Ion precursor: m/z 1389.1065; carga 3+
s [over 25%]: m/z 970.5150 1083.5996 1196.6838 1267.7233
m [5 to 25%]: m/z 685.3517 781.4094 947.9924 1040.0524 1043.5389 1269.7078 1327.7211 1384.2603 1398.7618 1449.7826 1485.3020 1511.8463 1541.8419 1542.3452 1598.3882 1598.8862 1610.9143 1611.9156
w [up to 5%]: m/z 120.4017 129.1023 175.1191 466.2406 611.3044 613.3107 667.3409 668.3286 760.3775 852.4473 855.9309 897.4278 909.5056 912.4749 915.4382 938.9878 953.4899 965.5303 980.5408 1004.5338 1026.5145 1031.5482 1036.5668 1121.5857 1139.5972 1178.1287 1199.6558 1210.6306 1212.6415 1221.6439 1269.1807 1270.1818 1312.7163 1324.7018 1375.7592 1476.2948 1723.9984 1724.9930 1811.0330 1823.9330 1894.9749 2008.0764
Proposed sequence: ETIQNVTEKPPSSIEGIAIAYLSLVIMAILPIFFGSFR
Conf.: secure, 99%
Precursor error: +9.4 ppm
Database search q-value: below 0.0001
Neutral mass: 4164.298 Da
Identified fragments: y8 970.5150; y9 1083.5996; y10 1196.6838; y11 1267.7233; y12 1398.7618; y13 1511.8463; b29++ isotope 1542.3452; b30++ isotope 1598.8862; y14 isotope 1611.9156; y14 1610.9143; b25++ 1327.7211; b28++ 1485.3020; b29++ 1541.8419; b18++ 947.9924; b26++ 1384.2603; b20++ 1040.0524; b6 685.3517; b30++ 1598.3882; b9 1043.5389; b27++ 1449.7826; b24-H2O++ 1269.1807; b6-H2O 667.3409; b19++ 1004.5338; b6-NH3 668.3286; b21++ 1121.5857; b17++ 912.4749; b8 915.4382; y16 1811.0330; y6 760.3775; b22++ 1178.1287; y15 isotope 1724.9930; b23-H2O++ 1212.6415; y4 466.2406; b16++ 855.9309; y5 613.3107; b18-H2O++ 938.9878; b17 1823.9330; y15 1723.9984; b18 1894.9749; int(PPSSIE) 611.3044; y1 175.1191; b23++ 1221.6439; b9-NH3 1026.5145; b8-H2O 897.4278; b26-NH3++ 1375.7592; b19 2008.0764; b20-NH3++ 1031.5482; b28-H2O++ 1476.2948; y8-NH3 953.4899

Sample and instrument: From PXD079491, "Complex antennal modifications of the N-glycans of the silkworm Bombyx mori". The analysed material came from Bombyx mori. Conditions of this sample: extract: HILIC glycopeptide enrichment, trypsin in-solution digest. Digestion protease: trypsin. The instrument was Q Exactive HF, and the fragmentation method was HCD.